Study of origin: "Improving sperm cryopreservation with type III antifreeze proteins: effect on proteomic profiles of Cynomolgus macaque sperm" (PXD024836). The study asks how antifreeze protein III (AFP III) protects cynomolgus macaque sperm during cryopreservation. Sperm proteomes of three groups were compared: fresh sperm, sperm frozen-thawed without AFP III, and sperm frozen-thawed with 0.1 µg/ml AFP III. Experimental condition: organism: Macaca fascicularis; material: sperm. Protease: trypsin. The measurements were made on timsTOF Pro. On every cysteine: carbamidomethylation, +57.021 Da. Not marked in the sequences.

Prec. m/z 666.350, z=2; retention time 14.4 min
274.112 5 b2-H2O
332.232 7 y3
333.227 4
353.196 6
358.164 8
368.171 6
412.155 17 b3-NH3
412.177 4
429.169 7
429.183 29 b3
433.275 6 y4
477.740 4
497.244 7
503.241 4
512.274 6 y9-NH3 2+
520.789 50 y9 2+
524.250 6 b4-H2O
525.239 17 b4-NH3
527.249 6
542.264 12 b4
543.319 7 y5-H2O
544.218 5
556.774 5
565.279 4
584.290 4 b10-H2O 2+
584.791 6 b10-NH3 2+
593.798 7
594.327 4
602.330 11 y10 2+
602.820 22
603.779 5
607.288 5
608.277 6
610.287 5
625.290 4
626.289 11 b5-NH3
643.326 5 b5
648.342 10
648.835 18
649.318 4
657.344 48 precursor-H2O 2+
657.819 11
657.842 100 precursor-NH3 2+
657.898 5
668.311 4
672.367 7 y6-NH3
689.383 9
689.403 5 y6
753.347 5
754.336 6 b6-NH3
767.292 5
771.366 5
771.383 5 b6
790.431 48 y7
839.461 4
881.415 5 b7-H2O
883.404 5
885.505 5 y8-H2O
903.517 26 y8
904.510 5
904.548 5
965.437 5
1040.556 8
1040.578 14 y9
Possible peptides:
- QYHLTQQTKGK - 0.99
Modifications: none
Formula: C58H94N18O18
Monoisotopic mass: 1330.6993 Da
Matched intensity: 67%